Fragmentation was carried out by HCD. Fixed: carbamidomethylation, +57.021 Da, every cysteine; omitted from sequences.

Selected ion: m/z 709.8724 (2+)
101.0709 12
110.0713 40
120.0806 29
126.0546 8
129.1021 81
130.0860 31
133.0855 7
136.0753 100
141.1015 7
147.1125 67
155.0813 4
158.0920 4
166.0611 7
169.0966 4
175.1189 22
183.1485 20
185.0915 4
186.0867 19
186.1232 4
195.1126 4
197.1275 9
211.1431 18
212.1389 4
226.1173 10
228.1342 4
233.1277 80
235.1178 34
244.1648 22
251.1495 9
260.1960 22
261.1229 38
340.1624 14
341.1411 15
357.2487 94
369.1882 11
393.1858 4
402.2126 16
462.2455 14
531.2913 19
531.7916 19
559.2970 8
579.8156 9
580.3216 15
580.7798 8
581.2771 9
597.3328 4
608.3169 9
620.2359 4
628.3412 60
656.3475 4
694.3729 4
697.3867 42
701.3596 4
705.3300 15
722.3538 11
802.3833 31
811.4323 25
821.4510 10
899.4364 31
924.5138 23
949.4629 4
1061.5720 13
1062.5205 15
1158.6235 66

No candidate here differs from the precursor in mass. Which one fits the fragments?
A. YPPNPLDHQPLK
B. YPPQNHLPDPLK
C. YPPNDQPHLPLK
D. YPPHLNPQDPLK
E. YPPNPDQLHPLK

D, that is, YPPHLNPQDPLK. Ion types: b and y; matched: 10 for A, 10 for B, 10 for C, 14 for D and 10 for E.

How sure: very strong, 99%
What each peak is: 147.1125 [y1], 260.1960 [y2], 357.2487 [y3], 697.3867 [y6], 811.4323 [y7], 924.5138 [y8], 1061.5720 [y9], 531.2913 [y9^2], 1158.6235 [y10], 579.8156 [y10^2], 628.3412 [y11^2], 261.1229 [b2], 608.3169 [b5], 722.3538 [b6], 129.1021 [y1-18], 130.0860 [y1-17], 340.1624 [b3-18], 705.3300 [b6-17], 802.3833 [b7-17], 233.1277 [a2], 580.3216 [a5], 701.3596 [prec-17^2], 183.1485 [internal PL-28], 195.1126 [internal PP], 211.1431 [internal PL], 226.1173 [internal PQ], 228.1342 [internal LN], 235.1178 [internal PH], 251.1495 [internal HL], 462.2455 [internal PHLN], 559.2970 [internal PPHLN], 656.3475 [internal PPHLNP], 101.0709 [Imm-Q], 110.0713 [Imm-H], 136.0753 [Imm-Y], 531.7916 [y9^2 M+1]